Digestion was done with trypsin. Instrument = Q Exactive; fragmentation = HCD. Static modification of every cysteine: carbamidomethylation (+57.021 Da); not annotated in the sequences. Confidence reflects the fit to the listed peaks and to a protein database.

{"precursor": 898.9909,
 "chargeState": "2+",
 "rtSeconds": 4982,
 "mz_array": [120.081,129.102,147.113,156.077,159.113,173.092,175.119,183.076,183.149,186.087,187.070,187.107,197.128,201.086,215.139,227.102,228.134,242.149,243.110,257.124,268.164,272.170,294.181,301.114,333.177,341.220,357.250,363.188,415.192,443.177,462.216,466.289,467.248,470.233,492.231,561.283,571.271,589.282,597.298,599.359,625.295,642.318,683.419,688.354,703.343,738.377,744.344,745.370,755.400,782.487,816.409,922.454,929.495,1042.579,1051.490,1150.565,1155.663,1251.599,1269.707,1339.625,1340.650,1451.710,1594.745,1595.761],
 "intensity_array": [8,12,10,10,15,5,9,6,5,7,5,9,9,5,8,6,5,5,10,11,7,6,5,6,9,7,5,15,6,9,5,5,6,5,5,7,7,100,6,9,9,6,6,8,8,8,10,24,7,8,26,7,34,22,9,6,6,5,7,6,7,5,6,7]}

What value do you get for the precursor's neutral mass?
By the relation M = (m/z − 1.00728) × 2, M is 1795.967 Da.

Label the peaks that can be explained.
147.113 is y1; 363.188 is y3; 492.231 is y4; 589.282 is y5; 688.354 is y6; 745.370 is y7; 816.409 is y8; 929.495 is y9; 1042.579 is y10; 1155.663 is y11; 1269.707 is y12; 215.139 is b2; 642.318 is b6; 755.400 is b7; 129.102 is y1-H2O; 571.271 is y5-H2O; 197.128 is b2-H2O; 268.164 is b3-H2O; 625.295 is b6-NH3; 738.377 is b7-NH3; 173.092 is internal TA; 186.087 is internal AN; 227.102 is internal PE; 228.134 is internal NL; 242.149 is internal IAG; 243.110 is internal NQ; 341.220 is internal NLI; 415.192 is internal TANQ; 443.177 is internal PESQ[Deamidated]; 470.233 is internal NQNL

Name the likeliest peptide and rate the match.
ITANQNLIIAGVPESQ[Deamidated]K
ID confidence: confident, 98%

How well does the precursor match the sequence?
-0.4 ppm, based on a calculated m/z of 898.9913.

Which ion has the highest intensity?
The annotation at m/z 589.282 is y5, which stands for the last 5 residues (PESQK), charge 1+.

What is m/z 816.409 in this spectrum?
The ion y8 accounts for m/z 816.409: the last 8 residues (AGVPESQK), charge 1+.

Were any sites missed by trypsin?
Zero missed sites.